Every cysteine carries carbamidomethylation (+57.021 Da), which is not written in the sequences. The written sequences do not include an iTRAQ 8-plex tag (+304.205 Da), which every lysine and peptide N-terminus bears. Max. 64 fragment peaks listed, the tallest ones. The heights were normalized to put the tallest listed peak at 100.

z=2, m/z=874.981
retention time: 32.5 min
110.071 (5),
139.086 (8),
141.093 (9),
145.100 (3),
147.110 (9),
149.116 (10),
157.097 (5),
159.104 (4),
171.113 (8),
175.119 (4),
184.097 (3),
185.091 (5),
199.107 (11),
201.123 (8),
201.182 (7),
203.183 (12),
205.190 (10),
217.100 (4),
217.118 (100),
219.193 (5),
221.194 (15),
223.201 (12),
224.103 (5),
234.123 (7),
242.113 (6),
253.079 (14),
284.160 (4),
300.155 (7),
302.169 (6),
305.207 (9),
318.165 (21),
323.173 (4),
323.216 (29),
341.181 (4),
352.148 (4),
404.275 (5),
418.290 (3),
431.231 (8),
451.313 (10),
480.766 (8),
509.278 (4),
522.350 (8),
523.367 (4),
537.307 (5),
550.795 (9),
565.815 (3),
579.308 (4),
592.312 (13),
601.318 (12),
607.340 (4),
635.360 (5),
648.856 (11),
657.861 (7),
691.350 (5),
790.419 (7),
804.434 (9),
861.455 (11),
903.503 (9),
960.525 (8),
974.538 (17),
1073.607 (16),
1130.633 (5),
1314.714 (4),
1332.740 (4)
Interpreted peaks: 217.118 is y2; 318.165 is y3; 974.538 is b7; 1073.607 is b8; 601.318 is y6-H2O; 199.107 is y2-H2O; 804.434 is b5; 903.503 is b6; 300.155 is y3-H2O; 302.169 is int TTV; 1130.633 is b9; 284.160 is int TTV-H2O; 1314.714 is b11-H2O; 1332.740 is b11; 418.290 is b1
Best match: LPSSDVAVGTTVTPT 99%
Modified residues: only the fixed ones; Elemental formula: C69[13C]7H129N18[15N]O27; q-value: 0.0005; Peptide ends: one end was not made by the enzyme; Order not shown by the fragments: P2-D5, P14-T15

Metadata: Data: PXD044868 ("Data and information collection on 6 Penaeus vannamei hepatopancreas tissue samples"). Sampled organism(s): Penaeus vannamei. Experimental condition: material: hepatopancreas; treatment: white spot syndrome virus infection; time: 12 h post infection. The digestion used trypsin. The spectra were recorded on Q Exactive HF.